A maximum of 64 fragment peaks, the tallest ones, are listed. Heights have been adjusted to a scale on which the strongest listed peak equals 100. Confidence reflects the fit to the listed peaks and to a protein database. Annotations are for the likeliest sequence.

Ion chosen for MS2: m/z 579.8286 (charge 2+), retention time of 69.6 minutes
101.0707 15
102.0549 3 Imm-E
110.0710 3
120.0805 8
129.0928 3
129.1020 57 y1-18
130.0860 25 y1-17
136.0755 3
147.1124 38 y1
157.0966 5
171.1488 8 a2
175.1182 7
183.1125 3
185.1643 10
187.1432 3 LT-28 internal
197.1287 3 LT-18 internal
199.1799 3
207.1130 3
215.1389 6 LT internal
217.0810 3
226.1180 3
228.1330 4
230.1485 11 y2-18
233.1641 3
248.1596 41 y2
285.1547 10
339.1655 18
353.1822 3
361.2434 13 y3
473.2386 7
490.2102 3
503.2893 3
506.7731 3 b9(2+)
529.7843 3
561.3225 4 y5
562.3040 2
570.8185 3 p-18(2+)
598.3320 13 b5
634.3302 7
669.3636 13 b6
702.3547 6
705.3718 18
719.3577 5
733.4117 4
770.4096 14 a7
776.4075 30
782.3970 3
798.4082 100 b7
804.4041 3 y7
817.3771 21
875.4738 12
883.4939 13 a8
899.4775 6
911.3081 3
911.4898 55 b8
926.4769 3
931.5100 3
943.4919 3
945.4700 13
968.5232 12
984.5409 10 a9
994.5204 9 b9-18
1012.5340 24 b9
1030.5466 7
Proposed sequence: VVRNEAELTK (99%)
Modified residues: none; Elemental formula: C49H87N15O17; Theoretical neutral mass: 1157.6404 Da; Precursor error: +1.9 ppm; Share of listed intensity explained: 63%; Cleavages seen: 6 of 9; Source protein: Biotin carboxylase (VC_0295, Q9KV62); Species: Vibrio cholerae; Neutral mass: 1157.643 Da; Residues the ladder does not order: V1-R3, N4-E5

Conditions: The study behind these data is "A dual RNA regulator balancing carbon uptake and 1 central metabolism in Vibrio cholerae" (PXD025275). Sample organism: Vibrio cholerae O1 biovar El Tor str. N16961. Protease: trypsin. Tandem mass spectra were obtained on Q Exactive Plus by means of HCD fragmentation.